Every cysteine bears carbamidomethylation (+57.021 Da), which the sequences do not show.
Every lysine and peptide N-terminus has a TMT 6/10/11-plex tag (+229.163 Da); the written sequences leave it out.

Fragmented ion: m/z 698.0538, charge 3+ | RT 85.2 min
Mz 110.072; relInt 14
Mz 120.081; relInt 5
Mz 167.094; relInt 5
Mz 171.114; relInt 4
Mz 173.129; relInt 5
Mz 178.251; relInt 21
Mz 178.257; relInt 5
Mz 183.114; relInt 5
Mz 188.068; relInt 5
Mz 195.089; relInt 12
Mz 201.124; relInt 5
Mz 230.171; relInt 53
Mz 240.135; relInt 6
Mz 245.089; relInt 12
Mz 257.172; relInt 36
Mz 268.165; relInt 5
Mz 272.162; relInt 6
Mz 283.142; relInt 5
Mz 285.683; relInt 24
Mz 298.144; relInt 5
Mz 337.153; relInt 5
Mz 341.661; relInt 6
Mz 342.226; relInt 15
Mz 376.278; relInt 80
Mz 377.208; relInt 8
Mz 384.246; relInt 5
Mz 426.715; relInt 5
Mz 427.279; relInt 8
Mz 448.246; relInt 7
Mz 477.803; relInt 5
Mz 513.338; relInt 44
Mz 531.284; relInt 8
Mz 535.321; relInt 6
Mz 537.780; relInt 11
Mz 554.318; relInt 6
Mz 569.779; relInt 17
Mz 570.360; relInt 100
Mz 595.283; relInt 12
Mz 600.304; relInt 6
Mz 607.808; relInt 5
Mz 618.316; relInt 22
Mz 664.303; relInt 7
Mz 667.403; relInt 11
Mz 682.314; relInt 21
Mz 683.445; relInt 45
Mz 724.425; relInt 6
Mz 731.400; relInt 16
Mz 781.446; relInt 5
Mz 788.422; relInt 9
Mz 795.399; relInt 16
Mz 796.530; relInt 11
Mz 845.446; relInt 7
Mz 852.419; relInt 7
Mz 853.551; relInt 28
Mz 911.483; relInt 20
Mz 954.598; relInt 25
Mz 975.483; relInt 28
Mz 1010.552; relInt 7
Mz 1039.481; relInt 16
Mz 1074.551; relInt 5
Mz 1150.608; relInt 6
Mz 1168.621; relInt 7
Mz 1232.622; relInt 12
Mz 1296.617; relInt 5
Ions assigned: 376.278: y1; 513.338: y2; 257.172: y2^2; 570.360: y3; 285.683: y3^2; 683.445: y4; 342.226: y4^2; 796.530: y5; 853.551: y6; 427.279: y6^2; 954.598: y7; 477.803: y7^2; 377.208: b1; 448.246: b2; 1039.481: b8; 1296.617: b11; 384.246: b2-CH4SO; 975.483: b8-CH4SO; 1074.551: b9-CH4SO; 1232.622: b11-CH4SO; 167.094: GH-CO internal; 171.114: LG internal; 173.129: SL-CO internal; 183.114: SL-H2O internal; 195.089: GH internal; 201.124: SL internal; 272.162: TGL internal; 110.072: immonium H; 230.171: cleaved tag
Matches:
1. M[Oxidation]AM[Dioxidation]SLGGNVTGLLGHK [probable]
Modified residues: oxidation on M1 and dioxidation on M3
Elemental formula: C83[13C]8H156N22[15N]2O27S2
Monoisotopic mass: 2091.1222 Da
Error: +8.3 ppm
Bonds covered: 10 of 15
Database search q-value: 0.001
Source protein: FAD linked oxidase domain protein (Dhaf_4383, B8FVI6)
Residues: 375-390
Species: Desulfitobacterium hafniense
Residues the ladder does not order: M3-N8

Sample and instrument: Organism(s): Desulfitobacterium hafniense DCB-2. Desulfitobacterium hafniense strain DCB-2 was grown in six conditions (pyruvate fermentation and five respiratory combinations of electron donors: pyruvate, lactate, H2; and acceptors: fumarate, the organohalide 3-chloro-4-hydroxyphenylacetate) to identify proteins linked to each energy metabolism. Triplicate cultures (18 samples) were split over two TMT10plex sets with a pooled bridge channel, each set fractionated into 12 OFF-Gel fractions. Sample details: strain: DCB-2; material: cells; extract: OFF-Gel peptide fraction; fraction: 11. For digestion, trypsin was used. The fragmentation method was HCD, and the measurements were made on Orbitrap Fusion Lumos.